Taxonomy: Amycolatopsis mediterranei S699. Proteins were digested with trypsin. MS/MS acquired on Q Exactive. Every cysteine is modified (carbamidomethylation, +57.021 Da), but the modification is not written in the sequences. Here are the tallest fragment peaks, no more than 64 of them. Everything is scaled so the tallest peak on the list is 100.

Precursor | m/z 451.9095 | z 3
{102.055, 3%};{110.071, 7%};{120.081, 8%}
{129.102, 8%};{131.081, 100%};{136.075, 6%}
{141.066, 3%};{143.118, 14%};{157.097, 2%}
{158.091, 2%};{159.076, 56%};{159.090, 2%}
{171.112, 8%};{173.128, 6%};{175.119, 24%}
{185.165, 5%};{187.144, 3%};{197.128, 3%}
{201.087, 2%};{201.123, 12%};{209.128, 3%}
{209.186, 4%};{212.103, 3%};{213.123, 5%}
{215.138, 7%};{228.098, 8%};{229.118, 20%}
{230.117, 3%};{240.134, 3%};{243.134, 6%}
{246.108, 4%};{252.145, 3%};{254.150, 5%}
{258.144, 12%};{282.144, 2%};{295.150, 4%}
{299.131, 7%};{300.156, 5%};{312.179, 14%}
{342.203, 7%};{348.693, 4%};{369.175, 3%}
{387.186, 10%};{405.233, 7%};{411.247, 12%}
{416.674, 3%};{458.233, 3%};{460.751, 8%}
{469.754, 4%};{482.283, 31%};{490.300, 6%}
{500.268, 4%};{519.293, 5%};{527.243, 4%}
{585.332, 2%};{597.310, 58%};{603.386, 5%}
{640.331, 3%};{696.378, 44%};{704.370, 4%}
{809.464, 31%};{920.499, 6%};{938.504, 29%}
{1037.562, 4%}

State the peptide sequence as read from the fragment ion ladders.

The uncharged mass of the precursor at m/z 451.9095 (3+) is 1352.707 Da.

y ladder from the C-terminus, baseline water + proton = 19.018:
y1 175.119: +156.101 = R
y2 312.179: +137.060 = H
y3 411.247: +99.068 = V
y4 482.283: +71.036 = A
y5 597.310: +115.027 = D
y6 696.378: +99.068 = V
y7 809.464: +113.086 = L/I
y8 938.504: +129.040 = E
Last y -> MH+ (whole peptide): 415.21 = an unresolved gap

We read the b series from the N-terminus, starting from a proton (1.007):
b2 159.076: +158.069 = a gap, perhaps A + S, or G + T
b3 246.108: +87.032 = S

The complement of y 938.504 lies 170.11 from b 246.108: a gap, perhaps A + V, or G + L/I

From these steps alone: [gap 158.069]S[gap 170.11]ELVDAVHR. Read L as L or I.

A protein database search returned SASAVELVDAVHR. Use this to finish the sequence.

158.069 = SA (calculated 158.069)
170.11 = AV (calculated 170.106)
Its calculated mass is 1352.705 Da, and the precursor gives 1352.707.

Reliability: 99%
Interpreted peaks:
ion	m/z
immonium E	102.055
immonium H	110.071
a2	131.081
b2-H2O	141.066
int AV-CO	143.118
y1-NH3	158.091
b2	159.076
int AV	171.112
y1	175.119
int VE-CO	201.123
int EL-CO	215.138
b3-H2O	228.098
int VE	229.118
int SAV-H2O	240.134
int EL	243.134
b3	246.108
int SAV	258.144
int AVE-H2O	282.144
y2-NH3	295.150
b4-H2O	299.131
int AVE	300.156
y2	312.179
int VEL	342.203
y6++	348.693
int SAVE	387.186
y7++	405.233
y3	411.247
y8-H2O++	460.751
y8++	469.754
y4	482.283
y9++	519.293
b6-H2O	527.243
y5	597.310
b7-H2O	640.331
y6	696.378
y7	809.464
y8-H2O	920.499
y8	938.504